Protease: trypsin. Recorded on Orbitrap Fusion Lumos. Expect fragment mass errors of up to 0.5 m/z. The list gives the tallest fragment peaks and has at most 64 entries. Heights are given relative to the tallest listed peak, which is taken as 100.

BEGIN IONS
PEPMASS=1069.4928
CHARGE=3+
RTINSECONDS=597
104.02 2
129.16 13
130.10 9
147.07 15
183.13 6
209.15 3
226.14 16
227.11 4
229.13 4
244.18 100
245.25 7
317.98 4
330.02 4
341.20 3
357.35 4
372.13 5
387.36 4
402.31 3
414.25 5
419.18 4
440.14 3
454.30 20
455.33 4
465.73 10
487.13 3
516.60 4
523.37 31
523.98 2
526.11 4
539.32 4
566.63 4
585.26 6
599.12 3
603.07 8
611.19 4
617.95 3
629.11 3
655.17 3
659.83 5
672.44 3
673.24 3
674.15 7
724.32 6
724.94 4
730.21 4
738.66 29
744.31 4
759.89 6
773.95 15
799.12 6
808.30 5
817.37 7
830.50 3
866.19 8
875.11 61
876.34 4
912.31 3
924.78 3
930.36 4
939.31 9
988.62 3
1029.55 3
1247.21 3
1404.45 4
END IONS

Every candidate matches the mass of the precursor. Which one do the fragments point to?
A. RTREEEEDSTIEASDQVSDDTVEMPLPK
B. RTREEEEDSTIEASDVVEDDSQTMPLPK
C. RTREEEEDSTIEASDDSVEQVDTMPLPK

A = RTREEEEDSTIEASDQVSDDTVEMPLPK. Match counts for b and y ions: 24 for A, 21 for B and 21 for C.

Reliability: secure, 99%
Fragment annotation: 104.02 is immonium M | 129.16 is a1 or y1-H2O | 147.07 is y1 | 226.14 is y2-H2O | 244.18 is y2 | 357.35 is y3 | 414.25 is b3 | 454.30 is y4 | 455.33 is y4 isotope | 465.73 is b7(2+) | 523.37 is b8(2+) | 585.26 is y5 | 672.44 is b5 | 738.66 is b12(2+) | 773.95 is b13(2+) | 817.37 is b14(2+) | 866.19 is y16(2+) or b15-H2O(2+) | 875.11 is b15(2+) | 939.31 is b16(2+) | 1029.55 is y9 | 1247.21 is b22(2+)